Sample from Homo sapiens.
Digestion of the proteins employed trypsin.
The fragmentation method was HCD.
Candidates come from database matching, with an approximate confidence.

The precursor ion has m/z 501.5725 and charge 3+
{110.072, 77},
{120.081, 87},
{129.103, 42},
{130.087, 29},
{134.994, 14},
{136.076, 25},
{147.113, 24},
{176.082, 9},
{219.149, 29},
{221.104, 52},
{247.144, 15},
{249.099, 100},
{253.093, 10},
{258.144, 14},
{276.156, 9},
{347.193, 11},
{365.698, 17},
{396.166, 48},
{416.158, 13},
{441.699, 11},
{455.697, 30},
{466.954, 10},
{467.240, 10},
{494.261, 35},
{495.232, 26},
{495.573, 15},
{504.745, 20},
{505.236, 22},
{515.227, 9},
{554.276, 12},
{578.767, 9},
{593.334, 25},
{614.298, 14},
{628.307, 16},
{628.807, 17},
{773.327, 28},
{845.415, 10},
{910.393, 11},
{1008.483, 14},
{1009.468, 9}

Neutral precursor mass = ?
1501.696 Da, found by subtracting 1.00728 from the m/z and multiplying the difference by 3.

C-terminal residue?
Residue: lysine (K).

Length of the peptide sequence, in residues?
It has 12 residues.

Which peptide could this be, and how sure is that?
(pyro)-QHFVYDHVFAEK
Assignment confidence: very strong, 99%
Next best: none

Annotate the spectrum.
[(147.113, "y(1)+"), (276.156, "y(2)+"), (347.193, "y(3)+"), (494.261, "y(4)+"), (593.334, "y(5)+"), (365.698, "y(6)++"), (845.415, "y(7)+"), (1008.483, "y(8)+"), (504.745, "y(8)++"), (554.276, "y(9)++"), (249.099, "b(2)+"), (396.166, "b(3)+"), (495.232, "b(4)+"), (773.327, "b(6)+"), (910.393, "b(7)+"), (455.697, "b(7)++"), (1009.468, "b(8)+"), (505.236, "b(8)++"), (578.767, "b(9)++"), (129.103, "y(1)-H2O+"), (130.087, "y(1)-NH3+"), (258.144, "y(2)-H2O+"), (221.104, "a(2)+"), (467.240, "a(4)+"), (495.573, "p-H2O+++"), (219.149, "int(FV-CO)"), (247.144, "int(FV)"), (253.093, "int(DH)"), (416.158, "int(YDH)"), (515.227, "int(VYDH)"), (110.072, "immonium H"), (120.081, "immonium F"), (136.076, "immonium Y")]